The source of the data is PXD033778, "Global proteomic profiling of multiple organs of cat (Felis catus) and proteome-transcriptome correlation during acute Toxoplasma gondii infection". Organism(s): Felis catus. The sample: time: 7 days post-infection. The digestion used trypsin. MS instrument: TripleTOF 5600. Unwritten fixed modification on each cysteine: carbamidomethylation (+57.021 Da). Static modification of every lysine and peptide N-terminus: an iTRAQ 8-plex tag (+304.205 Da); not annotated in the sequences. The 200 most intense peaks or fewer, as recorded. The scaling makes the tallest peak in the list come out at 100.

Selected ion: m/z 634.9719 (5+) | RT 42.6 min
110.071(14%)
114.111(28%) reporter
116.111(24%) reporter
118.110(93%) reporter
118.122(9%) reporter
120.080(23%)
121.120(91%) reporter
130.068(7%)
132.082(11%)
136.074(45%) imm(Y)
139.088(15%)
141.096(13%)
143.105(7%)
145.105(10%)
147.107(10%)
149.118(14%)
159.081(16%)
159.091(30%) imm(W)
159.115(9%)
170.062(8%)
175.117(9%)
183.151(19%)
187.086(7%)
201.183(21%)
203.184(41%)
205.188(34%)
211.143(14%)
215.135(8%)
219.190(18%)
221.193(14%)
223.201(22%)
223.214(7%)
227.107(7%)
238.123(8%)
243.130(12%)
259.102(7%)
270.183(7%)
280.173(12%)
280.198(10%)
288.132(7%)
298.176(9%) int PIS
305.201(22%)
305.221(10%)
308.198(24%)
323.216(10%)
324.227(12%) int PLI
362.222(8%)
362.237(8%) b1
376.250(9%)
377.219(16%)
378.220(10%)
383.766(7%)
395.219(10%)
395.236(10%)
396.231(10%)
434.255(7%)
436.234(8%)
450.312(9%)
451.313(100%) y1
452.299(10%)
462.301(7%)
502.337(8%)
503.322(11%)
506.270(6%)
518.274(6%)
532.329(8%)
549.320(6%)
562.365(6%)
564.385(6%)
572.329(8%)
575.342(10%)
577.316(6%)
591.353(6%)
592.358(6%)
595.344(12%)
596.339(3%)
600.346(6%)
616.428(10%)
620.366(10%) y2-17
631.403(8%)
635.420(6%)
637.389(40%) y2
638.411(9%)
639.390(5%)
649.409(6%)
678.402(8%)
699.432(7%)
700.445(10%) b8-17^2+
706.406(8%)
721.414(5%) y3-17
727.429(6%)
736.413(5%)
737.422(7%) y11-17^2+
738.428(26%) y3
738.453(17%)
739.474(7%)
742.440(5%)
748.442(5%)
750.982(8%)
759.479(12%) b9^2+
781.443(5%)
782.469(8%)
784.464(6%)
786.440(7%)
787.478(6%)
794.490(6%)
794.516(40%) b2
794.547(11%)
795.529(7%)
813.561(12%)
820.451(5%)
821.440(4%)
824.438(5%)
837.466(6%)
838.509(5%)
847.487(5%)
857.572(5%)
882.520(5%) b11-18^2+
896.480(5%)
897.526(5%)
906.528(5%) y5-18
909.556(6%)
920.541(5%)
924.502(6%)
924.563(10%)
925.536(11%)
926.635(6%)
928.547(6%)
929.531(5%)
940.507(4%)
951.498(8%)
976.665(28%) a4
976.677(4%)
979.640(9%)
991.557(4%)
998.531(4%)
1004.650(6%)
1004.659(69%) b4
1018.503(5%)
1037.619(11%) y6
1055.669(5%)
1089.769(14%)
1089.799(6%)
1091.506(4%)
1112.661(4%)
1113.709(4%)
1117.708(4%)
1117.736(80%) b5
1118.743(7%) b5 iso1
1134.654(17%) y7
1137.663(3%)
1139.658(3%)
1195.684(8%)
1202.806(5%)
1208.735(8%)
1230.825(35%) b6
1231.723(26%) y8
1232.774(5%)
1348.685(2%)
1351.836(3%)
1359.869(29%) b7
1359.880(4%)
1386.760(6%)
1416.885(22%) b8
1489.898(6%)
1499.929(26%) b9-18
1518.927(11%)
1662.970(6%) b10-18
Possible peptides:
1. GKPLILEGTYTGTPPISVTWK [99%]
Theoretical neutral mass: 3169.8519 Da | Precursor error: -9.1 ppm | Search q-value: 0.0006 | Taxon: Felis catus | Order not fixed by the main ion series: P3-L4, Y10-T13, I16-V18